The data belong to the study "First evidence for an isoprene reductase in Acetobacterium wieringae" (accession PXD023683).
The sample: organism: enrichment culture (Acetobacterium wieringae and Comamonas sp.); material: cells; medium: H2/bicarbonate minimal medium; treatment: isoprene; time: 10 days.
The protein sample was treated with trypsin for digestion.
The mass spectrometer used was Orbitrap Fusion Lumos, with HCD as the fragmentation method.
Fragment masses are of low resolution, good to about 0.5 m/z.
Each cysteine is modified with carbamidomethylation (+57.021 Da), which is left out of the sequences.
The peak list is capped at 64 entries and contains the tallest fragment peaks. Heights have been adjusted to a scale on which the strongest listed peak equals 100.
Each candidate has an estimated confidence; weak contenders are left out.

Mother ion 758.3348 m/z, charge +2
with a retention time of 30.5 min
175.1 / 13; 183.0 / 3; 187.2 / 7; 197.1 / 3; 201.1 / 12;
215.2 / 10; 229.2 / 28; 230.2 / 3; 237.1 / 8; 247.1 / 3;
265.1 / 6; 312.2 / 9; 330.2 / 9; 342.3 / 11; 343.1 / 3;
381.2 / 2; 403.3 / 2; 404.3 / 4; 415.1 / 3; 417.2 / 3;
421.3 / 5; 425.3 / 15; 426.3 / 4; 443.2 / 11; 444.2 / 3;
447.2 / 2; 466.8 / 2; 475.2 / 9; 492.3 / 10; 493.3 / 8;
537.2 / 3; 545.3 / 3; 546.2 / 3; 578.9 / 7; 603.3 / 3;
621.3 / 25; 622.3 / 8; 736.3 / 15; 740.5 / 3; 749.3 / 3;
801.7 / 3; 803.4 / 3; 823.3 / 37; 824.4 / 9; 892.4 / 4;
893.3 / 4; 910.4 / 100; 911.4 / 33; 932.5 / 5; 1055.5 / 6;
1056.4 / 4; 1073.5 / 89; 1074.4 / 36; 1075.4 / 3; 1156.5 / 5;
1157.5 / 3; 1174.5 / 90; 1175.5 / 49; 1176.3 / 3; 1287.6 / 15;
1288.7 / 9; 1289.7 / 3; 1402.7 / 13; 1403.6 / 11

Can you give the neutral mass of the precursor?
1514.655 Da, found by subtracting 1.00728 from the m/z and multiplying the difference by 2.

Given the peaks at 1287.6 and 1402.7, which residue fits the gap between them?
The gap equals 115.1 and corresponds to aspartate (D), which has a residue mass of 115.0.

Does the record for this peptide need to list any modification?
Modifications to report: none.

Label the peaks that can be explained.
{"y1": 175.1, "y3": 421.3, "y4": 492.3, "y5": 621.3, "y6": 736.3, "y7": 823.3, "y8": 910.4, "y9": 1073.5, "y9^2+": 537.2, "y10": 1174.5, "y11": 1287.6, "y12": 1402.7, "b2": 229.2, "b3": 342.3, "b4": 443.2, "y4-NH3": 475.2, "y5-H2O": 603.3, "y8-H2O": 892.4, "y9-H2O": 1055.5, "y10-H2O": 1156.5, "b4-H2O": 425.3, "a2": 201.1, "precursor-H2O^2+": 749.3, "b4-H2O 13C": 426.3, "b4 13C": 444.2, "y5 13C": 622.3, "y7 13C": 824.4, "y8 13C": 911.4, "y9 13C": 1074.4, "y10 13C": 1175.5, "y11 13C": 1288.7, "y12 13C": 1403.6}

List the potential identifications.
IDITYSSDEAMDR
Confidence: 0.99

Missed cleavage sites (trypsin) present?
None.

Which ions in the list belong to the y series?
y1, y3, y4, y5, y6, y7, y8, y9, y10, y11 and y12.

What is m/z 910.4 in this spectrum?
Ion: y8. m/z: 910.4. Corresponds to the last 8 residues (SSDEAMDR), charge 1+.

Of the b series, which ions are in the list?
b2, b3 and b4.